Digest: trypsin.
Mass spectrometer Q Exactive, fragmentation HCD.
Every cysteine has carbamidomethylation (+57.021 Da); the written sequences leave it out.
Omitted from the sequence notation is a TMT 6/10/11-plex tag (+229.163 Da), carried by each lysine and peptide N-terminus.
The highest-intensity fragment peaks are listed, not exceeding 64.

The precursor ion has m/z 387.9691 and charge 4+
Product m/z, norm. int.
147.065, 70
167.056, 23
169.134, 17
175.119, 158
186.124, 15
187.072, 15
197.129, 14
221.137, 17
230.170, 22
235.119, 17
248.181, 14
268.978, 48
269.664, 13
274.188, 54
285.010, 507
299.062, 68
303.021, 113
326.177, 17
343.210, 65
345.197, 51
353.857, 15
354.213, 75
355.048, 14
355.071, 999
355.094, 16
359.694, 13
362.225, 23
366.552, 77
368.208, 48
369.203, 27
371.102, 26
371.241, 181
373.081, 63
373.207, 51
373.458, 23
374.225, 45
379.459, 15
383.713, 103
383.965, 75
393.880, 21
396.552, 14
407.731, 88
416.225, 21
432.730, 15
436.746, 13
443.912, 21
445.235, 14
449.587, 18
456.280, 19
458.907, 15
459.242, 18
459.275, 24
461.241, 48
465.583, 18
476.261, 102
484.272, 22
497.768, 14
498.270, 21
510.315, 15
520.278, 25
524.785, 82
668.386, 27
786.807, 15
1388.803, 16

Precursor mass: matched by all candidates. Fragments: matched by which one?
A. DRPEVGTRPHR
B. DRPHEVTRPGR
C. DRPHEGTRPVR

Option C, DRPHEGTRPVR. b and y ions with a match: 4 for A, 8 for B and 12 for C.

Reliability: confident, 99%
Assignments: 371.241 -> y3+ | 175.119 -> y1+ | 383.713 -> p-NH3++++ | 476.261 -> y8++ | 407.731 -> y7++ | 524.785 -> y9++ | 383.965 -> p-NH3++++ isotope | 354.213 -> y3-NH3+ | 343.210 -> y6++ | 274.188 -> y2+ | 345.197 -> b1+ | 461.241 -> b6++ | 368.208 -> b4++ | 668.386 -> y6-NH3+ | 230.170 -> tag ion | 484.272 -> b2-NH3+ | 186.124 -> y3++ | 510.315 -> y4-NH3+ | 432.730 -> b5++ | 359.694 -> b4-NH3++